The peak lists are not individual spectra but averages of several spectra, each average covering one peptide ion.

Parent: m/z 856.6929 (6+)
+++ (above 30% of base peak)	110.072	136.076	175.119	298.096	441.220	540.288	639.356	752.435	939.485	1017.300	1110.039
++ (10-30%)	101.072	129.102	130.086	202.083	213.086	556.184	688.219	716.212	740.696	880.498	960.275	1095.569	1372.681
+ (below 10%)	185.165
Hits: {"HC[Carbamidomethyl]EEC[Carbamidomethyl]EDGLENYC[Carbamidomethyl]DHM[Oxidation]TGTYNSPTPDEPGHTLGGYSQQIVVHER": 0.90}
Modified residues: carbamidomethylation on C2, carbamidomethylation on C5, carbamidomethylation on C13 and oxidation on M16; Calculated mass: 5134.1135 Da; Intensity explained: 91%; Bonds covered: 14 of 43; Protein: Aldehyde reductase YahK (yahK, P75691); Position in protein: 95-138
Interpreted peaks:
| m/z | ion |
|---|---|
| 136.076 | Imm-Y |
| 639.356 | y5 |
| 110.072 | Imm-H |
| 540.288 | y4 |
| 1017.300 | b8 |
| 175.119 | y1 |
| 752.435 | y6 |
| 939.485 | y17++ |
| 298.096 | b2 |
| 441.220 | y3 |
| 1110.039 | y20++ |
| 556.184 | b4 |
| 880.498 | y7 |
| 213.086 | int. PD |
| 960.275 | b7 |
| 716.212 | b5 |
| 1372.681 | y12 |
| 688.219 | a5 |
| 101.072 | Imm-Q |
| 202.083 | int. NS |

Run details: Taxon: Escherichia coli. The peptide ions were fragmented by HCD.